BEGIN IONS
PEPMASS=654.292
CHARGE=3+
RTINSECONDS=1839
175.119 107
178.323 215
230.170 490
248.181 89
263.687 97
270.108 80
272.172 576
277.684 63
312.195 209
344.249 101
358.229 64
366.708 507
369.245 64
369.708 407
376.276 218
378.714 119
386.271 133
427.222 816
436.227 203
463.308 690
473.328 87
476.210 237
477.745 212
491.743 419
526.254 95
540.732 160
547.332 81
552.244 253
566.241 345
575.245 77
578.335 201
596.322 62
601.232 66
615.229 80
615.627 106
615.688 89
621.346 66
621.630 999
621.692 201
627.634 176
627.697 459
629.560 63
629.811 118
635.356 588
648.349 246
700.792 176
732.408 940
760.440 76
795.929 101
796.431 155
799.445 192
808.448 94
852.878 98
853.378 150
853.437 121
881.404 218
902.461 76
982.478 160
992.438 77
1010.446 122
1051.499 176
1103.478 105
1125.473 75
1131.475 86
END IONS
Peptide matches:
  [TMT6plex]-RPAS[Phospho]DDEC[Methylthio]PGDSK[TMT6plex] (confidence 0.99)
Modified residues: a TMT 6/10/11-plex tag on the N-terminus, phosphorylation on S4, methylthio (MMTS) blocking on C8 and a TMT 6/10/11-plex tag on K13 | Molecular formula: C70[13C]8H128N19[15N]2O31PS2 | Share of listed intensity explained: 62% | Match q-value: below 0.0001 | Taxon: Mus musculus
Assignments: 621.630 is precursor-H3PO4^3, 732.408 is y5, 427.222 is b6-H3PO4^2, 463.308 is y2, 635.356 is y4, 366.708 is y5^2, 230.170 is intact tag, 491.743 is b7-H3PO4^2, 369.708 is b5-H3PO4^2, 566.241 is b8-H3PO4^2, 476.210 is b6^2, 881.404 is y6, 376.276 is y1, 312.195 is b4-H3PO4^2, 578.335 is y3, 700.792 is b11-H3PO4^2, 982.478 is b7-H3PO4, 540.732 is b7^2, 386.271 is b1, 1010.446 is y7, 853.437 is b6-H3PO4, 1131.475 is b8-H3PO4, 270.108 is int. PGD, 615.229 is b8^2, 992.438 is y7-H2O, 1125.473 is y8, 277.684 is b3^2

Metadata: The material is from Mus musculus. The sample: strain: C57BL/6J; material: quadriceps muscle; extract: TiO2 phosphopeptide enrichment (acetyl-lysine flow-through); sex: male; mixed groups: young, aged, aged + Corylin, pooled reference. Proteolytic enzyme: trypsin. Instrument for these spectra: Orbitrap Fusion Lumos.